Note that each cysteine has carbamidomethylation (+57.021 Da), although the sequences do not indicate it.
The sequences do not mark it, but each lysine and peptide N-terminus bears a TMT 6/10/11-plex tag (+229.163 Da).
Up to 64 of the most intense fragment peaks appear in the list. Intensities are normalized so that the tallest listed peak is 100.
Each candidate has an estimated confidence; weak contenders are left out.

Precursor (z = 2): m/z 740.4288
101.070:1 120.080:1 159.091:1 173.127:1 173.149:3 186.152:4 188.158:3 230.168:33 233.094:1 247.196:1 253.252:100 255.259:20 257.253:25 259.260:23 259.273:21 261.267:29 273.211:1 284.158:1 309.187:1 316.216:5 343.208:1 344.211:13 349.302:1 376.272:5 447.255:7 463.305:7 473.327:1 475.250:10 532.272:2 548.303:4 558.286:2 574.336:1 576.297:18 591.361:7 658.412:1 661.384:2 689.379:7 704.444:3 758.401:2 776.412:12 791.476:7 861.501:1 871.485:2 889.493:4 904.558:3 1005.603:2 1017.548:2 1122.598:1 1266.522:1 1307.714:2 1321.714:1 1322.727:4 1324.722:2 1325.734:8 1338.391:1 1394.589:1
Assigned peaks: y1 +K 376.272 | y2 +S 463.305 | y3 +Q 591.361 | y4 +L 704.444 | y5 +S 791.476 | y6 +I 904.558 | y7 +T 1005.603 | b1 +N 344.211 | b2 +M 475.250 | b3 +T 576.297 | b4 +I 689.379 | b5 +S 776.412 | b6 +L 889.493 | b7 +Q 1017.548 | y3-NH3 574.336 | b3-H2O 558.286 | b5-H2O 758.401 | b6-H2O 871.485 | a1 316.216 | a2 447.255 | a3 548.303 | a4 661.384 | a6 861.501 | Q immonium 101.070 | whole tag 230.168
Best match: NMTISLQSK (confidence 99%)
Modifications: only the fixed ones | Monoisotopic mass: 1478.8532 Da | Intensity explained: 38% | Bond coverage: 8 of 8 | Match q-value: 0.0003 | Protein: 26S proteasome regulatory subunit N2 (MGAL_10B062801, A0A8B6GSK5) | Species: Mytilus galloprovincialis | Residues whose order the peaks leave open: none

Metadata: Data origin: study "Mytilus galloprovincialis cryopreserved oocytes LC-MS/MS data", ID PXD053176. Sample organism: Mytilus galloprovincialis. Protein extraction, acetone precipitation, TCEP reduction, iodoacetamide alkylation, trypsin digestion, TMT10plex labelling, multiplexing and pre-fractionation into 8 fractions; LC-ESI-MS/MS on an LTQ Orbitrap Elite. Recorded for this sample: material: oocytes; multiplexed conditions: seawater control, DMSO 1.5 M, ethylene glycol 1.5 M, each cryoprotectant with flash freezing or monitored slow freezing; fraction: 7. Digestion of the proteins employed trypsin. Spectra were acquired on LTQ Orbitrap Elite.